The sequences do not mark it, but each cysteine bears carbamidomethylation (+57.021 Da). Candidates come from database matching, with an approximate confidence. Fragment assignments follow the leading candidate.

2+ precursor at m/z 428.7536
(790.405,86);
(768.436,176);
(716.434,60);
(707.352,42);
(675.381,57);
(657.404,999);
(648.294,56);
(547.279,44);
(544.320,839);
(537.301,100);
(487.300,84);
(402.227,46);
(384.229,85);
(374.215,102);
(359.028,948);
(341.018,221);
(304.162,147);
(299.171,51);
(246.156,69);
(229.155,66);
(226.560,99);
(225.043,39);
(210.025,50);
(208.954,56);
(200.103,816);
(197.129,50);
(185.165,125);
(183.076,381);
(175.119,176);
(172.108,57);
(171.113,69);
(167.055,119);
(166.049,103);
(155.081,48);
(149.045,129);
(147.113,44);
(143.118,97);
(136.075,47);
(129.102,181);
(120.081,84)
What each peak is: internal IG-CO (143.118), internal IG (171.113), a2 (172.108), y1 (175.119), b2-NH3 (183.076), b2 (200.103), y2 (246.156), internal QIG (299.171), y3 (374.215), y4 (487.300), y5 (544.320), y6 (657.404), y7-NH3 (768.436)
Proposed sequence: AQIGLQAR [firm, 99%]
Formula: C36H65N13O11
Monoisotopic mass: 855.4926 Da
Error: -0.0 ppm
Intensity explained: 56%
Protein match: Protein RecA (recA, A0ABX5QSM3)
Species: Fervidobacterium changbaicum
Precursor neutral mass: 855.493 Da
Cleavage: one end was not made by the enzyme
Residues whose order the peaks leave open: A1-Q2

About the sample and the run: The origin of the sample is Fervidobacterium changbaicum. The sample: strain: CBS-1; genome: CP026721. Digestion was done with trypsin. Acquisition was done on Orbitrap Exploris 480.